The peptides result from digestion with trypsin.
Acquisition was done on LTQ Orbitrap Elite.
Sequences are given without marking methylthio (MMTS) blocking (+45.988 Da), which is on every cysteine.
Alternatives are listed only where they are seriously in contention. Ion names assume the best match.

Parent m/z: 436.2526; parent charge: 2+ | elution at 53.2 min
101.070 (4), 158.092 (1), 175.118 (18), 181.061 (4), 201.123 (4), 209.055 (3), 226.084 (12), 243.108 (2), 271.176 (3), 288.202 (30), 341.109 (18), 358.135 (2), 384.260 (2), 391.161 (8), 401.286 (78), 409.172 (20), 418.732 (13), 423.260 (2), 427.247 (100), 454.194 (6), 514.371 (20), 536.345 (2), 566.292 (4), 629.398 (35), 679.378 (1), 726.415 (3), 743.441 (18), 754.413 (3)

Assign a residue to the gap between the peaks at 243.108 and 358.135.
The observed gap, 115.027, agrees with the residue mass of aspartate (D), 115.027.

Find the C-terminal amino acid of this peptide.
R, arginine.

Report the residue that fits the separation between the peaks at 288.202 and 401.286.
The spacing of 113.084 matches leucine or isoleucine (L/I), whose residue mass is 113.084.

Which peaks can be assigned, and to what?
a1 101.07 | y1-17 158.09 | y1 175.12 | b2-17 226.08 | b2 243.11 | y2-17 271.18 | y2 288.20 | b3-17 341.11 | b3 358.14 | y3-17 384.26 | y3 401.29 | precursor-18^2+ 427.25 | b4-17 454.19 | y4 514.37 | b5-18 566.29 | y5 629.40 | b6-18 679.38 | y6-17 726.42 | y6 743.44

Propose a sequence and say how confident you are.
1) QNDILLR: 99%

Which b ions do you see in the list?
b2 and b3.

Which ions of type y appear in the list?
y1, y2, y3, y4, y5 and y6.

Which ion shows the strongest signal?
The ion precursor-18^2+ gives the peak at m/z 427.247; it corresponds to the whole peptide after loss of water.